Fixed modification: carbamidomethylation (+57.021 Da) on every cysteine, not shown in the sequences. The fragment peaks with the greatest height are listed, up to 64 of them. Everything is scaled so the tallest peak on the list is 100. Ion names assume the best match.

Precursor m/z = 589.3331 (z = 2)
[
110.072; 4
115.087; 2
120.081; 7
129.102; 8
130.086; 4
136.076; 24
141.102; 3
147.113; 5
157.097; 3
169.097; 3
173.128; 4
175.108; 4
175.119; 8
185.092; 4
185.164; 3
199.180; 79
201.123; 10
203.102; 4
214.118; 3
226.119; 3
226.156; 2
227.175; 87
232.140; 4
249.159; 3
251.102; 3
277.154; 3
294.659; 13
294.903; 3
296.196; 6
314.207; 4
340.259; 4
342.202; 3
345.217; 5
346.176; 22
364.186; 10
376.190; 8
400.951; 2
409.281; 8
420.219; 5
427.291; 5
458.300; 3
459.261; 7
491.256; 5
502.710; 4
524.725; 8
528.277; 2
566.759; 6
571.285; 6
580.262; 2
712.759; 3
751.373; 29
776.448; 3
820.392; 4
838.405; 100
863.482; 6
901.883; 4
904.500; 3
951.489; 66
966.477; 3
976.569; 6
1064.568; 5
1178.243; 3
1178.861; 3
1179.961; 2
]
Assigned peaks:
y1 +R 175.119
y2 +G 232.140
y4 +ST 420.219
y5 +A 491.256
y6 2+ +P 294.659
y7 +Y 751.373
y7 2+ 376.190
y8 +S 838.405
y9 +I 951.489
y10 +L 1064.568
b2 +LL 227.175
b3 +I 340.259
b4 +S 427.291
y6-NH3 571.285
y8-H2O 820.392
b4-H2O 409.281
a2 199.180
internal PA-CO 141.102
internal PA 169.097
internal IS-CO 173.128
internal IS 201.123
internal SY 251.102
internal LIS-H2O 296.196
internal LIS 314.207
internal ISY-H2O 346.176
internal ISY 364.186
imm. Y 136.076
Possible sequences:
* LLISYPASTGR | 0.99
PTMs: none; Elemental formula: C53H88N14O16; Intensity explained: 79%; Cleavages seen: 9 of 10; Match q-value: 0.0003; Source protein: Cysteine peroxiredoxin (A0A0F7SJU4); Residues: 143-153; Neutral mass: 1176.652 Da

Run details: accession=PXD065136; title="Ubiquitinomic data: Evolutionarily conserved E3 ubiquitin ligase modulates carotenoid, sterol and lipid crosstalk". Derived from Phaffia rhodozyma. The sample: strain: CBS 6938; material: cells; time: 12 h culture; extract: K-ε-GG ubiquitin remnant peptide enrichment. The sample was digested using trypsin. Acquisition details: instrument Q Exactive HF-X, fragmentation HCD.